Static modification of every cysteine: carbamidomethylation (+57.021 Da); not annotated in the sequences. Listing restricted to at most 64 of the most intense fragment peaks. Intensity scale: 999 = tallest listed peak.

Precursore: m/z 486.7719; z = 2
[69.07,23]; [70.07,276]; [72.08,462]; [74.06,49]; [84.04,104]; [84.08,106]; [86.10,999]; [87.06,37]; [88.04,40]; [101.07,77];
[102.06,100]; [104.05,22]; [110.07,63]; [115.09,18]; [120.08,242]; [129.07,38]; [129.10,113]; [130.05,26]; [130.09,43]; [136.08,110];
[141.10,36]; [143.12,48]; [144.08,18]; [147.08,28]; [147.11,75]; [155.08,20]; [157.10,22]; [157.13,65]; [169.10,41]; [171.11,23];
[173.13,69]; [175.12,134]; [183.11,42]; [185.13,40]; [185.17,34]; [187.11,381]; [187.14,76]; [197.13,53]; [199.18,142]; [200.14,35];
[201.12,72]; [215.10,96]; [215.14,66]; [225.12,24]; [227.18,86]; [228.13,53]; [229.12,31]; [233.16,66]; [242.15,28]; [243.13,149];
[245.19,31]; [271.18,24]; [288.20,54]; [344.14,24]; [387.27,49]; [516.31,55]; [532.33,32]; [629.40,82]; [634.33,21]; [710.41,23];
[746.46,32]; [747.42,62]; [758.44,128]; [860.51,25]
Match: DVELEVLR
Assignment confidence: 99%
Modified residues: none; Elemental formula: C42H73N11O15; Cleavages seen: 6 of 7; Taxon: Giardia intestinalis; Observed mass: 971.529 Da; Order not fixed by the main ion series: D1-V2
Labelled peaks: immonium V at 72.08, immonium E-H2O at 84.04, immonium L/I at 86.10, a1 at 88.04, immonium E at 102.06, y1 at 175.12, a2 at 187.11, VE-CO internal at 201.12, b2 at 215.10, EL-CO internal at 215.14, EL-H2O internal at 225.12, VE internal at 229.12, EL internal at 243.13, y2-NH3 at 271.18, y2 at 288.20, b3 at 344.14, y3 at 387.27, y4 at 516.31, y5 at 629.40, y6 at 758.44

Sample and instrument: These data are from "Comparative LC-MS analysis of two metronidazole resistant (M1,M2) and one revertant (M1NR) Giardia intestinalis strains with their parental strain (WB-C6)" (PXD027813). Organism of origin: Giardia lamblia ATCC 50803. Sample details: material: trophozoite cells; medium: TYI-S-33; strain: WB-C6; genotype: parental, metronidazole sensitive. The digesting enzyme was trypsin. Instrument: Q Exactive Plus; fragmentation: HCD.